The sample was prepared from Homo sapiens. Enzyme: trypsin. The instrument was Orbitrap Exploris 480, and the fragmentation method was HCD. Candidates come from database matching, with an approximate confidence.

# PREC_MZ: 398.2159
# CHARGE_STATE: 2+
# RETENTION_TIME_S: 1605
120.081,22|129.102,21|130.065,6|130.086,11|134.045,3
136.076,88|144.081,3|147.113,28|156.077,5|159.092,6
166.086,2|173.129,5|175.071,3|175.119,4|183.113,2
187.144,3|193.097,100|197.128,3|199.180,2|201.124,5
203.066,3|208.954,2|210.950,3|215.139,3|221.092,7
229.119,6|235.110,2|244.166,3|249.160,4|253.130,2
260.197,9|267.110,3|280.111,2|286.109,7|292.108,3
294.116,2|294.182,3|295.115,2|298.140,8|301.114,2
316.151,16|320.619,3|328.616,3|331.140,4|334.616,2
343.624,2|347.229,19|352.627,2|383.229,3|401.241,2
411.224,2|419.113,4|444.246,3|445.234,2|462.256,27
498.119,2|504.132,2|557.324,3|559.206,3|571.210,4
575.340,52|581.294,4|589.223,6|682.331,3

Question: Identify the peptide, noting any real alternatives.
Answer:
1) GYIDSLK (confidence 99%)

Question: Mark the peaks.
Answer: y1 at 147.113, y2 at 260.197, y3 at 347.229, y4 at 462.256, y5 at 575.340, b2 at 221.092, y1-H2O at 129.102, y1-NH3 at 130.086, y4-H2O at 444.246, y4-NH3 at 445.234, y5-H2O at 557.324, a2 at 193.097, SL-CO internal at 173.129, DS-CO internal at 175.071, SL-H2O internal at 183.113, SL internal at 201.124, DS internal at 203.066, ID internal at 229.119, IDS-H2O internal at 298.140, IDS internal at 316.151, imm(Y) at 136.076

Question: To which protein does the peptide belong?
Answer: Keratin, type II cytoskeletal 2 epidermal (KRT2, P35908), residues 231 to 237.